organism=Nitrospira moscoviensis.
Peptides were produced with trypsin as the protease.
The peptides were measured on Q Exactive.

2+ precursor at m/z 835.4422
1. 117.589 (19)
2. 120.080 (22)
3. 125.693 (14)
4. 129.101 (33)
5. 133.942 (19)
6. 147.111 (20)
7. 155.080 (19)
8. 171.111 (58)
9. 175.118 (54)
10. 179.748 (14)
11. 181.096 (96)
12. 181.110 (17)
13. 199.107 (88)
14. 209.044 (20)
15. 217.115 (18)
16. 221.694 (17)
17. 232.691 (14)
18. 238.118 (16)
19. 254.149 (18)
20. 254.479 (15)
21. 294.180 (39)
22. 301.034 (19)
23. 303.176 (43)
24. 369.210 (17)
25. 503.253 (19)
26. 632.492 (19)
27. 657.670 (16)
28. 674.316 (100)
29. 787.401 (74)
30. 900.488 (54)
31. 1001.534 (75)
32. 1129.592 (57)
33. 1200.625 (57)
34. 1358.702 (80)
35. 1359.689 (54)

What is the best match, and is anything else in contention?
PTIGTAQTLLGNAEAGR [99%]

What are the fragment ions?
mz,ion
674.316,y7
181.096,b2-H2O
199.107,b2
1358.702,y14
1001.534,y10
787.401,y8
171.111,a2
1129.592,y11
1200.625,y12
900.488,y9
175.118,y1
303.176,y3
294.180,b3-H2O
503.253,y5
369.210,b4

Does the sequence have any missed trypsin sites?
Zero missed sites.

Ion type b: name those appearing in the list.
b2 and b4.

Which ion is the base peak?
The peak at m/z 674.316 is assigned to y7, which represents the last 7 residues (GNAEAGR), charge 1+.